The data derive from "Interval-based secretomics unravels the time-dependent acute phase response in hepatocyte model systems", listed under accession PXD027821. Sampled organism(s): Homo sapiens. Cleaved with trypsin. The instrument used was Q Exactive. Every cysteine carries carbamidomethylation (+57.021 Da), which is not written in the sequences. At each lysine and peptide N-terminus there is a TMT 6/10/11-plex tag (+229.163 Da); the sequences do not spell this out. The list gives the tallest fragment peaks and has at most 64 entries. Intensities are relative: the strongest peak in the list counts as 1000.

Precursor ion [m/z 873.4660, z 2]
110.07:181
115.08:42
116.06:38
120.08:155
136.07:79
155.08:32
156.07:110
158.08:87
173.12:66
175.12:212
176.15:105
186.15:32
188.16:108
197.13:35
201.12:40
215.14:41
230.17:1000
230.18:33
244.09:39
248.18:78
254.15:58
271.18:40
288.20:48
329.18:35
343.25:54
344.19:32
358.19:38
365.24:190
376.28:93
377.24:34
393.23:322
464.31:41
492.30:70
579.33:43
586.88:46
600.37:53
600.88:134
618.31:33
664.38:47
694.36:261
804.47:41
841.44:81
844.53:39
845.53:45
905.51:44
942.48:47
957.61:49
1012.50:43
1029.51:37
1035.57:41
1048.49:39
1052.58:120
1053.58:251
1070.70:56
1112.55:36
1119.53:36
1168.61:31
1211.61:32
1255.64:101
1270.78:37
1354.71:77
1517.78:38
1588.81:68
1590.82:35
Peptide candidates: {"YVSDFTSTLQSIR": 0.99}
Mass error: -1.4 ppm
Backbone bonds with an ion: 9 of 12
Source protein: Conserved oligomeric Golgi complex subunit 7 (COG7, P83436)
Protein positions: 432-444
Residues the ladder does not order: T8-S11
Peak annotations: 120.08 [immonium F]; 175.12 [y1+]; 230.17 [intact tag]; 271.18 [y2-NH3+]; 288.20 [y2+]; 329.18 [int(LQS)]; 365.24 [a1+]; 393.23 [b1+]; 464.31 [a2+]; 492.30 [b2+]; 579.33 [b3+]; 694.36 [b4+]; 841.44 [b5+]; 905.51 [y8+]; 942.48 [b6+]; 1029.51 [b7+]; 1052.58 [y9+]; 1112.55 [b8-H2O+]